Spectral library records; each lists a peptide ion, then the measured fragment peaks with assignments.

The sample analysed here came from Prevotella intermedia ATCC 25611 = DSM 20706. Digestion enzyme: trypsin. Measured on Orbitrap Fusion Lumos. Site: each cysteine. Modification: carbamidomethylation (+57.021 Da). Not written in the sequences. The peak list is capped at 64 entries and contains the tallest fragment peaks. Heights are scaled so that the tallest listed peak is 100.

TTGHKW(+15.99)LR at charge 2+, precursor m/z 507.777
84.0802	66	immonium K-NH3
101.1069	7	immonium K
110.0706	35	immonium H
112.0752	7	?
120.0801	8	?
129.1015	100	?
130.0855	43	?
147.1120	32	?
157.0963	13	?
167.0918	17	internal-GH-CO
175.1070	32	a2
175.1181	37	y1
178.0604	6	?
178.2420	8	?
185.0913	12	b2-H2O
195.0867	26	internal-GH
203.1018	16	b2
214.1657	6	?
230.1493	6	?
231.1485	8	?
246.1805	6	?
258.1594	6	?
266.1600	10	internal-HK
288.2026	11	y2
294.1471	9	?
296.1353	7	internal-TGH
323.1813	8	internal-GHK
358.2069	7	?
369.1867	21	a4
373.1856	7	?
378.2179	60	y5++
389.2104	16	?
397.1819	18	b4
406.7285	54	y6++
445.1809	7	?
448.2470	11	y7-H2O++
455.2430	7	?
457.2522	57	y7++
459.2384	11	?
466.2421	8	?
466.7344	10	?
472.2650	68	y3-H2O
475.2465	19	?
476.7574	19	?
485.7631	11	?
489.7681	6	?
490.2749	45	y3
498.7719	28	parent-H2O++
525.2759	22	b5
542.2698	9	?
583.3180	11	?
601.3464	7	y4-NH3
606.2675	14	?
618.3701	68	y4
654.3562	10	?
674.3210	14	?
738.3237	7	?
755.4267	15	y5
768.3965	33	?
812.4487	75	y6
821.3907	25	?
839.4664	13	?
867.4673	9	?
885.3857	12	?
ID confidence: probable, 90%

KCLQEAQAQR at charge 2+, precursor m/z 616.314
86.0960	4	immonium L/I
87.5431	2	?
89.9849	2	?
94.7340	2	?
96.2031	2	?
101.0705	3	immonium Q
101.1069	6	a1
106.3655	2	?
110.0709	6	?
114.0063	2	?
114.8197	2	?
115.0505	2	?
116.8706	2	?
120.4005	2	?
120.4380	3	?
127.0285	2	?
129.1017	57	?
129.6882	2	?
130.0856	5	?
131.9747	2	?
132.5842	2	?
133.0424	4	immonium C(cam)
136.0752	4	?
147.1121	10	?
150.5955	3	?
173.0910	4	?
175.1182	17	y1
177.6409	3	?
187.1074	4	?
225.9743	3	?
230.1491	4	?
246.1267	8	internal-CL-CO
272.1057	11	b2-NH3
274.1222	5	internal-CL
275.2073	4	?
289.1323	12	b2
293.1966	6	?
300.6946	4	?
311.2073	5	?
374.2147	11	y3
383.0283	4	?
402.1798	4	internal-CLQ
402.2155	6	b3
482.8785	4	?
502.2700	4	y4
572.7879	100	?
574.3073	5	?
584.2757	5	?
598.7901	7	?
607.2980	4	?
607.7972	22	parent-NH3++
670.2893	4	?
702.3517	24	y6
813.3918	4	?
830.4099	29	y7
853.4896	8	?
875.3810	5	?
887.3784	5	?
942.4467	4	?
943.4922	50	y8
1028.4532	4	?
1057.4951	5	?
1087.5062	4	?
1103.5232	51	y9
ID confidence: secure, 99%